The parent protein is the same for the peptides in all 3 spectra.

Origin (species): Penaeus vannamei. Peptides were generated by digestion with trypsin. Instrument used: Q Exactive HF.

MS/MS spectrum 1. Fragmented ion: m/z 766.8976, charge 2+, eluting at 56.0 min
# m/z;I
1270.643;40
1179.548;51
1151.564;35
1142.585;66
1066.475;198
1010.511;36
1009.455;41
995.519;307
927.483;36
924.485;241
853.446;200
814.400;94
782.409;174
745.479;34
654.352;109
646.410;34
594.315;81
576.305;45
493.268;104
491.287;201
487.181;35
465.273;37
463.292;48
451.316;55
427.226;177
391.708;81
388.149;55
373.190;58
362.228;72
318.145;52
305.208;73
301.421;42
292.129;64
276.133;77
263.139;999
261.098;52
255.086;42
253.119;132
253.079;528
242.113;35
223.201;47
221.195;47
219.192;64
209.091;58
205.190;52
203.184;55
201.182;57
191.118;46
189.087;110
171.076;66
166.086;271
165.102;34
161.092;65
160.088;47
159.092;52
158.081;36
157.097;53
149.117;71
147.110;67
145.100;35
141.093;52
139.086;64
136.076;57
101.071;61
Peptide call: [iTRAQ8plex]-WYQAAAFQPF - 99%
What each peak is: [(166.086, "y1"), (263.139, "y2"), (491.287, "b1"), (654.352, "b2"), (782.409, "b3"), (853.446, "b4"), (924.485, "b5"), (995.519, "b6"), (1142.585, "b7"), (1270.643, "b8"), (463.292, "a1"), (276.133, "internal FQ"), (292.129, "internal YQ"), (101.071, "imm(Q)"), (136.076, "imm(Y)"), (159.092, "imm(W)"), (305.208, "cleaved tag")]

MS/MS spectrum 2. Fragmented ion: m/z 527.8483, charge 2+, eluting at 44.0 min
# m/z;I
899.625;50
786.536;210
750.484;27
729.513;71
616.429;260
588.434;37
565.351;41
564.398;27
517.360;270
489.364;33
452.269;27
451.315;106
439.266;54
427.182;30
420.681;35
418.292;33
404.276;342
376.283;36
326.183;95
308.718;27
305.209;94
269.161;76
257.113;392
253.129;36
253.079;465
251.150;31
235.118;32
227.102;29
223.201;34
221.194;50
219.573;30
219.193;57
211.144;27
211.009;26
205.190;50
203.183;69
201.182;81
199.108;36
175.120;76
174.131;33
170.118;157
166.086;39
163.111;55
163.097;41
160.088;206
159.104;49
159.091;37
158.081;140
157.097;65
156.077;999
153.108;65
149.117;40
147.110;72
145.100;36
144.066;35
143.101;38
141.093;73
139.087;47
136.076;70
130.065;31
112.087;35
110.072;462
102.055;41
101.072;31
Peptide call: [iTRAQ8plex]-VIVIGLH - 98%
What each peak is: [(156.077, "y1"), (269.161, "y2"), (326.183, "y3"), (439.266, "y4"), (404.276, "b1"), (517.360, "b2"), (616.429, "b3"), (729.513, "b4"), (786.536, "b5"), (899.625, "b6"), (251.150, "y2-H2O"), (376.283, "a1"), (489.364, "a2"), (588.434, "a3"), (110.072, "imm(H)")]

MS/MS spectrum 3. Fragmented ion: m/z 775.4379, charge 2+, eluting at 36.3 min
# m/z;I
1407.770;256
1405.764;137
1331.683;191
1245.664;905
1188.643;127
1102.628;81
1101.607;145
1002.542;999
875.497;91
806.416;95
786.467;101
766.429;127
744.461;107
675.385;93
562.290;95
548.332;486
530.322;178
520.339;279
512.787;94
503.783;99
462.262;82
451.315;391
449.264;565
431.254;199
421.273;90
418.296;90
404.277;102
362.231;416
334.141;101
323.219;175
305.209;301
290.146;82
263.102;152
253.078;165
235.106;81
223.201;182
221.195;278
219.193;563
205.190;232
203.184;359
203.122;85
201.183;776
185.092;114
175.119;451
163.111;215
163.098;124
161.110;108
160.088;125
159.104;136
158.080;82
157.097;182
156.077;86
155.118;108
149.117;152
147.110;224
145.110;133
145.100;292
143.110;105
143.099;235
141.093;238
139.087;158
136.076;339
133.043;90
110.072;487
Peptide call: [iTRAQ8plex]-GSVPVMLSQTAR - 99%
What each peak is: [(175.119, "y1"), (562.290, "y5"), (675.385, "y6"), (806.416, "y7"), (1002.542, "y9"), (1101.607, "y10"), (1188.643, "y11"), (362.231, "b1"), (449.264, "b2"), (548.332, "b3"), (744.461, "b5"), (875.497, "b6"), (431.254, "b2-H2O"), (530.322, "b3-H2O"), (421.273, "a2"), (520.339, "a3"), (766.429, "precursor-H2O^2+")]

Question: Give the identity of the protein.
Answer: Glucosidase II subunit alpha (C7M84_001073, A0A3R7PRD0).

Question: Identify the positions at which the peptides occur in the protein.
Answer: GSVPVMLSQTAR (271-282), WYQAAAFQPF (638-647), VIVIGLH (864-870).

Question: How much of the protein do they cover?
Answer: covered=29; length=921 residues; coverage=3%